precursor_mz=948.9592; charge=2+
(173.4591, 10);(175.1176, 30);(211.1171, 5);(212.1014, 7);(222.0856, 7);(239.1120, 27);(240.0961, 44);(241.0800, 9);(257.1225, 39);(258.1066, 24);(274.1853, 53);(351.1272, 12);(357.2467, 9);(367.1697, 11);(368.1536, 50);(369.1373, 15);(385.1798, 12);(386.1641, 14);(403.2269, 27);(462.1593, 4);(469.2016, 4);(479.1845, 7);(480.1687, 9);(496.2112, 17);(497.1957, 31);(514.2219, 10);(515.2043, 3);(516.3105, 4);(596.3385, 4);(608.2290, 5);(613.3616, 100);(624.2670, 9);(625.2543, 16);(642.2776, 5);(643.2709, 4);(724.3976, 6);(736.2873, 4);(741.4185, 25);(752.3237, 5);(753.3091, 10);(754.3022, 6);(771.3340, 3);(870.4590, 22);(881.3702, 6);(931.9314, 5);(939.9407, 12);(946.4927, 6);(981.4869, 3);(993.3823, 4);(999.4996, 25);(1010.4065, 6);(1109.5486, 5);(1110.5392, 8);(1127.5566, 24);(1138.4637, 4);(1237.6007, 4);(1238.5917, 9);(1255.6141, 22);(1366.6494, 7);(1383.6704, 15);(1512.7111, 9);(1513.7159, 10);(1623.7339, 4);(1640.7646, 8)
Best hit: QQQEQQQEEQPLEVR (confidence 0.99)
Modified residues: none; Molecular formula: C77H125N25O31; Calculated mass: 1895.8973 Da; Error: +3.4 ppm; Intensity explained: 85%; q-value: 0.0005; Neutral mass: 1895.904 Da
Fragment annotation: y1 at 175.1176; b2-H2O at 239.1120; b2-NH3 at 240.0961; b2 at 257.1225; internal QE at 258.1066; y2 at 274.1853; b3-H2O at 367.1697; b3-NH3 at 368.1536; b3 at 385.1798; internal QQE at 386.1641; y3 at 403.2269; b4-H2O at 496.2112; b4-NH3 at 497.1957; b4 at 514.2219; internal QQEE at 515.2043; y4 at 516.3105; y5-NH3 at 596.3385; y5 at 613.3616; b5-H2O at 624.2670; b5-NH3 at 625.2543; b5 at 642.2776; y6-NH3 at 724.3976; y6 at 741.4185; b6-H2O at 752.3237; b6-NH3 at 753.3091; y7 at 870.4590; b7-NH3 at 881.3702; p-H2O++ at 939.9407; y8-H2O at 981.4869; y8 at 999.4996; b8-NH3 at 1010.4065; y9-H2O at 1109.5486; y9-NH3 at 1110.5392; y9 at 1127.5566; b9-H2O at 1138.4637; y10-H2O at 1237.6007; y10-NH3 at 1238.5917; y10 at 1255.6141; y11-NH3 at 1366.6494; y11 at 1383.6704; y12 at 1512.7111; y12 isotope at 1513.7159; y13 at 1640.7646

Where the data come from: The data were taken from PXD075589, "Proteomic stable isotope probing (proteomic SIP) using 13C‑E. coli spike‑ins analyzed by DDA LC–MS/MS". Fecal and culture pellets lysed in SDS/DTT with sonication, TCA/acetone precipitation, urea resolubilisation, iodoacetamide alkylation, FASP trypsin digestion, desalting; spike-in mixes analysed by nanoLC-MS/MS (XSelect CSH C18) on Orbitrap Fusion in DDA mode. The sample: organism: mouse gut microbiome with Escherichia coli spike-in; material: feces peptides spiked with E. coli peptides; treatment: 13C-labeled E. coli peptide spike-in; dose: 50 atom% 13C. The peptides result from digestion with trypsin. MS/MS on Orbitrap Fusion, fragmentation by HCD.